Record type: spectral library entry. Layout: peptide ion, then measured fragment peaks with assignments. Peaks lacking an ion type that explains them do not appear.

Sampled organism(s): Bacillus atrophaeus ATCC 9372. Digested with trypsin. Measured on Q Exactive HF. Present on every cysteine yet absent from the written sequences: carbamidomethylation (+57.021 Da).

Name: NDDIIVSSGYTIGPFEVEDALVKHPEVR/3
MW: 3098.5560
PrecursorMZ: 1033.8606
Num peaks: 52
213.050 6 b2-NH3
213.160 7 IV internal
229.118 6 DI internal
230.077 50 b2
274.186 17 y2
284.196 4 ALV internal
327.092 4 b3-H2O
328.077 5 b3-NH3
342.202 8 DII internal
344.144 7 DDI internal
345.104 100 b3
395.153 5 SSGY internal
430.193 23 a4
440.176 4 b4-H2O
441.162 9 b4-NH3
457.229 4 DDII internal
458.188 87 b4
500.283 69 y4
543.278 10 a5
553.261 4 b5-H2O
554.246 5 b5-NH3
571.272 36 b5
637.342 55 y5
653.319 6 b6-NH3
670.335 11 b6
757.381 5 b7
765.436 39 y6
864.505 18 y7
882.971 17 y15^2
902.969 4 y16-NH3^2
911.480 56 y16^2
968.014 21 y17^2
977.594 6 y8
1018.547 24 y18^2
1048.629 32 y9
1100.070 13 y19^2
1128.592 31 y20^2
1163.653 12 y10
1172.112 28 y21^2
1206.602 5 y22-H2O^2
1207.108 10 y22-NH3^2
1215.625 70 y22^2
1256.143 6 y23-H2O^2
1265.156 47 y23^2
1292.697 14 y11
1313.171 4 y24-NH3^2
1321.700 32 y24^2
1391.779 12 y12
1520.790 7 y13
1667.846 6 y14
1764.931 14 y15
1821.943 41 y16
Conf.: 99%